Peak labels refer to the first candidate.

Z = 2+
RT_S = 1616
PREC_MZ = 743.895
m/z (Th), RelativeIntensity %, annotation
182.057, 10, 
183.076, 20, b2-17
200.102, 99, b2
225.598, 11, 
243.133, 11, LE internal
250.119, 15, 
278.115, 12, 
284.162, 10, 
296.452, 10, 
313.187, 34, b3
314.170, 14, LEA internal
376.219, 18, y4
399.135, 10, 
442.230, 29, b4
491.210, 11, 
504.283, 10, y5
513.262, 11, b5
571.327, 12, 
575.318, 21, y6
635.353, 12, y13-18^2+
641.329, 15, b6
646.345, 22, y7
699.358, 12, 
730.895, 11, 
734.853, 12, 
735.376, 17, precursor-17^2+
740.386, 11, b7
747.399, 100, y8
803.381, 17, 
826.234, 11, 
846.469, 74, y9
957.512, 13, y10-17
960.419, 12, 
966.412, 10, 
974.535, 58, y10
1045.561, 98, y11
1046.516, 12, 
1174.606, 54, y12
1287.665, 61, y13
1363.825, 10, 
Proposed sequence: AQLEAQVTAAQGATK
Confidence: 99%
Calculated monoisotopic mass: 1485.7787 Da | Backbone bonds with an ion: 10 of 14 | Neutral mass: 1485.775 Da

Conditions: Sample details: run type: standard. Spectra were acquired by HCD fragmentation. The peptides are synthetic standards.